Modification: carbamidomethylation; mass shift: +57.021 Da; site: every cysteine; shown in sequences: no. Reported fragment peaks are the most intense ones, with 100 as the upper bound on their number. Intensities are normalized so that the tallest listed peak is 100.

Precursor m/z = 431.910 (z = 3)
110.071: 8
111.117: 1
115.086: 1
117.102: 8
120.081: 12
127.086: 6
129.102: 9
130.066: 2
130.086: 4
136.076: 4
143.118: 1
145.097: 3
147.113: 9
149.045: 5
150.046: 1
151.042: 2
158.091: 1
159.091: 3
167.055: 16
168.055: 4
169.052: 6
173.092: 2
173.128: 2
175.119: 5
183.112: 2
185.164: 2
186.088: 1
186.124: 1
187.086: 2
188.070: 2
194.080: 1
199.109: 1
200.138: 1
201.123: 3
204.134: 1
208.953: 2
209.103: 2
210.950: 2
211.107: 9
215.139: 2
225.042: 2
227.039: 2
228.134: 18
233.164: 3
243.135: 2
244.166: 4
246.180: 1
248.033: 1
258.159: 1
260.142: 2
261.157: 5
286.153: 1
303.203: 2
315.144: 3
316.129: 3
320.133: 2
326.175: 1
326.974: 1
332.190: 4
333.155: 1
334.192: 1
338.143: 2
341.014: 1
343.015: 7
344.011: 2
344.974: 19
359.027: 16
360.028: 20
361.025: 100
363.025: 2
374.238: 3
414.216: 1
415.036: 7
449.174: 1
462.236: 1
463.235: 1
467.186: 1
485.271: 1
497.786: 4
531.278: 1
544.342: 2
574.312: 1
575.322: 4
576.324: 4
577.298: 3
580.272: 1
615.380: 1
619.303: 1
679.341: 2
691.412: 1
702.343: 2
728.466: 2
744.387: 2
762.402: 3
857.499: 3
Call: VEAHELLQAGVK (90%)
Modified residues: none | Explained intensity: 15% | Backbone bonds with an ion: 8 of 11 | Neutral mass: 1292.708 Da
Marked peaks:
mz,ion
110.071,imm. H
129.102,y1-H2O
130.086,y1-NH3
147.113,y1
201.123,a2
211.107,b2-H2O
243.135,y5-NH3²⁺
246.180,y2
303.203,y3
374.238,y4
485.271,y5-NH3
497.786,y9²⁺
574.312,b11²⁺
615.380,y6
679.341,b6
728.466,y7
857.499,y8

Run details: The sample was digested using trypsin. Instrument and fragmentation method: Q Exactive, HCD.